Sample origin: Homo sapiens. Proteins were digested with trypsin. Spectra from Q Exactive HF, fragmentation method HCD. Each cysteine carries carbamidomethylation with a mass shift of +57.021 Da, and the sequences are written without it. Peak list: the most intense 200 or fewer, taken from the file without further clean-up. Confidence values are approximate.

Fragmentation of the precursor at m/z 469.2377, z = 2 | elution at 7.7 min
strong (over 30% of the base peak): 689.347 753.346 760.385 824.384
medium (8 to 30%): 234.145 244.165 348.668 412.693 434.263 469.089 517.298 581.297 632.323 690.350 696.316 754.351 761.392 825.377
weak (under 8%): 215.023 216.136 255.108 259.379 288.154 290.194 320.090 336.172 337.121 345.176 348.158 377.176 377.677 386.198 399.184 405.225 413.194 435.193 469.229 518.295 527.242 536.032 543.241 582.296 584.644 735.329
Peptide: LAGDM[+15.9949]K[+72.0211]SK, probability 75%
Neutral mass: 936.461 Da
Annotated peaks: 753.346 y6, 689.347 y6-64, 824.384 y7, 760.385 y7-64, 754.351 y6 iso1, 690.350 y6-64 iso1, 581.297 y4, 517.298 y4-64, 434.263 y3, 412.693 y7(2+), 761.392 y7-64 iso1, 234.145 y2, 696.316 y5, 632.323 y5-64, 348.668 y5(2+), 377.176 y6(2+), 582.296 y4 iso1, 345.176 y6-64(2+), 320.090 int(GDM[+15.9949]), 735.329 y6-18, 377.677 y6(2+) iso1, 435.193 int(M[+15.9949]K[+72.0211]S), 288.154 int(K[+72.0211]S), 413.194 y7(2+) iso1, 348.158 int(M[+15.9949]K[+72.0211]), 216.136 y2-18